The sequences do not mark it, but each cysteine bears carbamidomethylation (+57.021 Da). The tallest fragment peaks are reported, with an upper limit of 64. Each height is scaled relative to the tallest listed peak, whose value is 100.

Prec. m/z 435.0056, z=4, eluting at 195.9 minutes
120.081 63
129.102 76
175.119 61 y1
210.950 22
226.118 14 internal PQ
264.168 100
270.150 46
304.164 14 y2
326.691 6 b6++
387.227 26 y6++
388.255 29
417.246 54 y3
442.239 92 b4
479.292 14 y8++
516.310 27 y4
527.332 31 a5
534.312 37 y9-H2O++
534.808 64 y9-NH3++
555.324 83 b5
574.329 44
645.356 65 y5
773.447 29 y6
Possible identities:
1. GLRDLPQALKEVLER (99%)
Modifications: none
Calculated mass: 1735.9945 Da
Error: -0.7 ppm
Bonds covered: 10 of 14
Species: Pseudomonas putida
Stretches of unproven order: G1-D4, A8-L9

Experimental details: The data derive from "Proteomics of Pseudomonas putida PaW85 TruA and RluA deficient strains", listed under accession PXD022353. The material is from Pseudomonas putida KT2440. Sample conditions: strain: PaW85 (KT2440 isogenic); material: whole cells; genotype: truA deletion; medium: M9 glucose + casamino acids; time: mid-log phase. Digestion was done with trypsin. The spectra were recorded on LTQ Orbitrap XL.